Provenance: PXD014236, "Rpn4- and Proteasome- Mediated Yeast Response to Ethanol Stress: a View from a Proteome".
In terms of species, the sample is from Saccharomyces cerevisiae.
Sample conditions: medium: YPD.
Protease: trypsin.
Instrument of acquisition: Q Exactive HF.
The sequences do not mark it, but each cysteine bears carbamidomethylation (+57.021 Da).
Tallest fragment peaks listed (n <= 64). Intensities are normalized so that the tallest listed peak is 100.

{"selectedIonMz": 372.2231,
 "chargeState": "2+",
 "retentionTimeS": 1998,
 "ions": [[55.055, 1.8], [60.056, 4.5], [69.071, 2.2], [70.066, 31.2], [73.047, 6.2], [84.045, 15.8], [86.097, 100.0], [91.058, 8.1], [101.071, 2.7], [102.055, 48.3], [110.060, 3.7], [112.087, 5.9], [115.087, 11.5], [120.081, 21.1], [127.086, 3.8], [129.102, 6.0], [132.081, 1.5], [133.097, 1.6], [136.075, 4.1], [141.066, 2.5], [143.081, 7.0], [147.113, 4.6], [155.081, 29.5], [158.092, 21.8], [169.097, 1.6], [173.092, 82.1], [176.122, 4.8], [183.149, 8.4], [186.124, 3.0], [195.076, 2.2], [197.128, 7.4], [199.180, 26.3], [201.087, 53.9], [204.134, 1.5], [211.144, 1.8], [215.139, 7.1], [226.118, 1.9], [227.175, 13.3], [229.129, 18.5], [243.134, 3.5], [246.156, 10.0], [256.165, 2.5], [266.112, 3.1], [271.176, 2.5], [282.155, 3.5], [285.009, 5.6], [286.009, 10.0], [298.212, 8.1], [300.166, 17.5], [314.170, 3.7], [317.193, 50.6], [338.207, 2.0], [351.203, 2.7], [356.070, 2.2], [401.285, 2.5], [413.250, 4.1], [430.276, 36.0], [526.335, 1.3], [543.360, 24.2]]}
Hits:
* AELIAAR 0.90
Modifications: none
Elemental formula: C32H58N10O10
Error: -2.8 ppm
Bonds covered: 4 of 6
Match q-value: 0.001
Protein match: Glutamate--tRNA ligase, cytoplasmic (GUS1, P46655)
Residues: 17-23
Organism: Saccharomyces cerevisiae
Measured neutral mass: 742.432 Da
Cleavage: one end was not made by the enzyme
Identified fragments: 84.045 = imm(E-H2O) | 86.097 = imm(L/I) | 102.055 = imm(E) | 112.087 = imm(R-NH3) | 115.087 = int AA-CO | 143.081 = int AA | 158.092 = y1-NH3 | 173.092 = a2 | 199.180 = int LI-CO | 201.087 = b2 | 215.139 = int EL-CO | 227.175 = int LI | 229.129 = y2-NH3 | 243.134 = int EL | 246.156 = y2 | 256.165 = int IAA | 298.212 = int LIA | 300.166 = y3-NH3 | 314.170 = b3 | 317.193 = y3 | 413.250 = y4-NH3 | 430.276 = y4 | 526.335 = y5-NH3 | 543.360 = y5